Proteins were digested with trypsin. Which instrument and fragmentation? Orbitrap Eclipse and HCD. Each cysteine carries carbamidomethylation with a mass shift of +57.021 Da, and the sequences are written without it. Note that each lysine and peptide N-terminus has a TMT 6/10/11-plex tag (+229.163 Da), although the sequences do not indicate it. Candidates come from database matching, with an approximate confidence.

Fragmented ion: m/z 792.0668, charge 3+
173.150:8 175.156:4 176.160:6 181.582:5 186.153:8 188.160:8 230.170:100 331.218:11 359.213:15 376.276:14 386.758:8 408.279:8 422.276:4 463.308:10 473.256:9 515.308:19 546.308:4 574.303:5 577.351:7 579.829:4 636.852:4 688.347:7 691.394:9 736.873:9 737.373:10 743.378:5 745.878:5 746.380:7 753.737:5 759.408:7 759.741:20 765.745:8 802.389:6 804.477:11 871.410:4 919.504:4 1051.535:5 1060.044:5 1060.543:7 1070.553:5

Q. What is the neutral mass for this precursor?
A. 2373.179 Da = 3 × (m/z − 1.00728).

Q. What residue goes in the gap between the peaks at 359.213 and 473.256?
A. Observed difference: 114.043. Matching residue: asparagine (N). Residue mass: 114.043.

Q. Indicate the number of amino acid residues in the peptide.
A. 14 residues long.

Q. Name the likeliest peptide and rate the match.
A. ENTNNS[+79.9663]KEDINNSK
ID confidence: 0.99

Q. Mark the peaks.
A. 230.17 [intact tag] | 331.22 [a1] | 359.21 [b1] | 376.28 [y1] | 463.31 [y2] | 473.26 [b2] | 546.31 [a3] | 574.30 [b3] | 577.35 [y3] | 688.35 [b4] | 691.39 [y4] | 736.87 [b9-H3PO4++] | 737.37 [b9-H3PO4++ isotope] | 759.41 [prec-H3PO4+++] | 802.39 [b5] | 804.48 [y5] | 871.41 [b6-H3PO4] | 919.50 [y6]

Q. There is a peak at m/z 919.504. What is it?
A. Peak at m/z 919.504, assigned y6: the last 6 residues (DINNSK), charge 1+.

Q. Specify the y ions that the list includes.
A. y1, y2, y3, y4, y5 and y6.